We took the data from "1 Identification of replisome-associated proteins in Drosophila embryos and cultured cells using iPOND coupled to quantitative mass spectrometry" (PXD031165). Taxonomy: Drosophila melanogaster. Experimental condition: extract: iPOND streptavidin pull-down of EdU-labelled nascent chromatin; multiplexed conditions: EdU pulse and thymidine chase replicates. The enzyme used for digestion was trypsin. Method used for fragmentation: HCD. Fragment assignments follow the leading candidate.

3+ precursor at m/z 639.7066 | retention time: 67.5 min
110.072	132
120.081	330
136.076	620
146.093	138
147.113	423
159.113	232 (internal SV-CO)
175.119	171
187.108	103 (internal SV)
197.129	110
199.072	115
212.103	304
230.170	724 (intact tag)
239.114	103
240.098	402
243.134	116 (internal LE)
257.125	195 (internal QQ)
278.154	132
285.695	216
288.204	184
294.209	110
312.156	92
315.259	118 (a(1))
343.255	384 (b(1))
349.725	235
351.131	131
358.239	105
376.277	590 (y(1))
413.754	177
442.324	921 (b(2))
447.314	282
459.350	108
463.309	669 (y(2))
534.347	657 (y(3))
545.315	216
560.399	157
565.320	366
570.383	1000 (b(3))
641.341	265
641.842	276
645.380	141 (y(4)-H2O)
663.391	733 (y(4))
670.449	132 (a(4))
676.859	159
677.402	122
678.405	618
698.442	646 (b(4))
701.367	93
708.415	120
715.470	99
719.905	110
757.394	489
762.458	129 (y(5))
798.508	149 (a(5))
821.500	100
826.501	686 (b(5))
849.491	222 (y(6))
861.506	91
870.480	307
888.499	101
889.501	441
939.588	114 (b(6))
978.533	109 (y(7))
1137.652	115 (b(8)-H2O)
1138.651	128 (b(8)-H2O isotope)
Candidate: [+229.1629]-LVQQQLESVEASK[+229.1629] - 99%
Modified residues: a TMT 6/10/11-plex tag on the N-terminus and a TMT 6/10/11-plex tag on K13; Elemental formula: C78[13C]8H147N19[15N]2O27; Calculated mass: 1916.0984 Da; Mass error: -0.2 ppm; Matched intensity: 51%; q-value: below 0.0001; Taxon: Drosophila melanogaster; Observed mass: 1916.098 Da; Stretches of unproven order: none